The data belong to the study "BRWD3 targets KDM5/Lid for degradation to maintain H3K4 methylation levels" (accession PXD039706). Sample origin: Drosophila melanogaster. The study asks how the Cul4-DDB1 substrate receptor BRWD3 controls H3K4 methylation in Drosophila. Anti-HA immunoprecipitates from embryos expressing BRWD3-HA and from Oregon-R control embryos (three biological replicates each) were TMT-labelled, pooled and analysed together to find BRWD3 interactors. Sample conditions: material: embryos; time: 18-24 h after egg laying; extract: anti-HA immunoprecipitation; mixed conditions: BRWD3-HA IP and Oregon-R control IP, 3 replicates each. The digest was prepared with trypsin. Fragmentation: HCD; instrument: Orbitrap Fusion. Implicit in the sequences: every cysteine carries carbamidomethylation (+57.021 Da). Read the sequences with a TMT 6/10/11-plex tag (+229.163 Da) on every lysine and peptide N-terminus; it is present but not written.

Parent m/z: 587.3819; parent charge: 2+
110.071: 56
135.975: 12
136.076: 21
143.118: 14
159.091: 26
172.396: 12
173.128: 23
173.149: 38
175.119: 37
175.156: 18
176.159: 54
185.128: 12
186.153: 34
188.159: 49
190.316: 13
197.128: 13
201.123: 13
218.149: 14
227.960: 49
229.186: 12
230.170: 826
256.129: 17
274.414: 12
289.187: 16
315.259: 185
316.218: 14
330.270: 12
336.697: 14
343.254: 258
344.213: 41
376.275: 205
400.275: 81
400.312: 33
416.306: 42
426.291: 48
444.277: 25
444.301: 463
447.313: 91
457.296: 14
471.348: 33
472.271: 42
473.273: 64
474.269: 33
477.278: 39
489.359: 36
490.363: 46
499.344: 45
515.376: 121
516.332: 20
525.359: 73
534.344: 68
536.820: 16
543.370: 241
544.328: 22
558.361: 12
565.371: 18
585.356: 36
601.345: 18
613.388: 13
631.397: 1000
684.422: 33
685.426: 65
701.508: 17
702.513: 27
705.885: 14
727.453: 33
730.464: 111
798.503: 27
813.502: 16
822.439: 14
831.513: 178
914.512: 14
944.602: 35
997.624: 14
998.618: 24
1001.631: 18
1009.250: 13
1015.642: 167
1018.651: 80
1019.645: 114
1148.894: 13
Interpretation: ITVPSAK
Confidence in the match: 0.99
Molecular formula: C48[13C]8H98N10[15N]2O14 | Share of listed intensity explained: 68%
Identified fragments: {"int. TV-CO": 173.13, "int. VP": 197.13, "int. TV": 201.12, "tag ion": 230.17, "int. PSA": 256.13, "a1": 315.26, "b1": 343.25, "y1": 376.28, "a2": 416.31, "b2-H2O": 426.29, "b2": 444.30, "y2": 447.31, "a3": 515.38, "y3-H2O": 516.33, "b3-H2O": 525.36, "y3": 534.34, "b3": 543.37, "y4-H2O": 613.39, "y4": 631.40, "b5": 727.45, "y5": 730.46, "y6-H2O": 813.50, "y6": 831.51}